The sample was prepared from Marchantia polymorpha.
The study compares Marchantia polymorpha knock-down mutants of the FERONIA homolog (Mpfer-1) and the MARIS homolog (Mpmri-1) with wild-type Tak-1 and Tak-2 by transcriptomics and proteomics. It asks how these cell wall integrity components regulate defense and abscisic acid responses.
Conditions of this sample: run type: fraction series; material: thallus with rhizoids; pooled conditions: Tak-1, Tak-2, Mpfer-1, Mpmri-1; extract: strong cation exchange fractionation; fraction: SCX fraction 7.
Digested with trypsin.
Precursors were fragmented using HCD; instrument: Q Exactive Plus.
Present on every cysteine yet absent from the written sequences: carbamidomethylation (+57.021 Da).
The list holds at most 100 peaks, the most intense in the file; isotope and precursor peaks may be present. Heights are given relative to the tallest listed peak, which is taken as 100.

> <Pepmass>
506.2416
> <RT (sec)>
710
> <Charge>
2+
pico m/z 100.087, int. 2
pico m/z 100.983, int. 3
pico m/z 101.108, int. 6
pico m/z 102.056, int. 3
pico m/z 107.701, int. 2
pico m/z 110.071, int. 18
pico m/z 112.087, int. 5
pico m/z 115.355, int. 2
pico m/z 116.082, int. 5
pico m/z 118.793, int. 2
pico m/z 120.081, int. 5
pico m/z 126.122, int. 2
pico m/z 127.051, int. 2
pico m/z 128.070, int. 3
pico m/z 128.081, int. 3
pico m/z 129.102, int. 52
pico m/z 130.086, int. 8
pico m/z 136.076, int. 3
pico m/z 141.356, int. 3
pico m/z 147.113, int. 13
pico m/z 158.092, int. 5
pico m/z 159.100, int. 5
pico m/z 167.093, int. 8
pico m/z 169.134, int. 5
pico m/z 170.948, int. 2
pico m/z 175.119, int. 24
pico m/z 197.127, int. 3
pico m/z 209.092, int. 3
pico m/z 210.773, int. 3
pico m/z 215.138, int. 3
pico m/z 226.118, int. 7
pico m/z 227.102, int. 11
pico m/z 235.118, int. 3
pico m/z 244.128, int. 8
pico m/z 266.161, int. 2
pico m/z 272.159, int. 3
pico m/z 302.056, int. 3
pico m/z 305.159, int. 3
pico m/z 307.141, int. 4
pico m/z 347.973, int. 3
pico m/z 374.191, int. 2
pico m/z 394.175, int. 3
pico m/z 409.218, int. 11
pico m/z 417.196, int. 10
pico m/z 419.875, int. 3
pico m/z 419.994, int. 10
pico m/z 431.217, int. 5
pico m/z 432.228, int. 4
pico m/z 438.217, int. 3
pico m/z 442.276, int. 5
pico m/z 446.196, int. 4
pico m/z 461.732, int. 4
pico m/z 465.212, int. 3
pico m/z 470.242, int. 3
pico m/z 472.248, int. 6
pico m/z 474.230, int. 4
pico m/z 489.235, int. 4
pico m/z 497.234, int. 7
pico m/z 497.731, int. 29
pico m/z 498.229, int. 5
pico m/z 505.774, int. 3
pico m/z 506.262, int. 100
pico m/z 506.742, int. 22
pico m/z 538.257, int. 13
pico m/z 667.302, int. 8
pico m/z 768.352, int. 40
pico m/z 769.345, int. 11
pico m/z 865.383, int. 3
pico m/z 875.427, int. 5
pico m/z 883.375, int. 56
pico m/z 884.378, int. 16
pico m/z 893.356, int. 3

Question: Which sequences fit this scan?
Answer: KDTEESFR
Chance of being right: 99%
Alternatives: -

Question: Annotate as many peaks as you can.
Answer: a1 (101.108), Imm-E (102.056), Imm-R-17 (112.087), Imm-F (120.081), y1-17 (158.092), y1 (175.119), b2-18 (226.118), b2-17 (227.102), b2 (244.128), y2-17 (305.159), y3 (409.218), precursor-18^2+ (497.234), precursor-17^2+ (497.731), precursor-17^2+ 13C (498.229), y4 (538.257), y5 (667.302), y6 (768.352), y7 (883.375), y7 13C (884.378)

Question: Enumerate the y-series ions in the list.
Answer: y1, y3, y4, y5, y6 and y7.

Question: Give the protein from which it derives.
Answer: DUF7906 domain-containing protein (AXG93_745s1040, A0A176VSH4), residues 321 to 328.

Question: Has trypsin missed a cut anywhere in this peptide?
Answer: The sequence shows 1: after K1.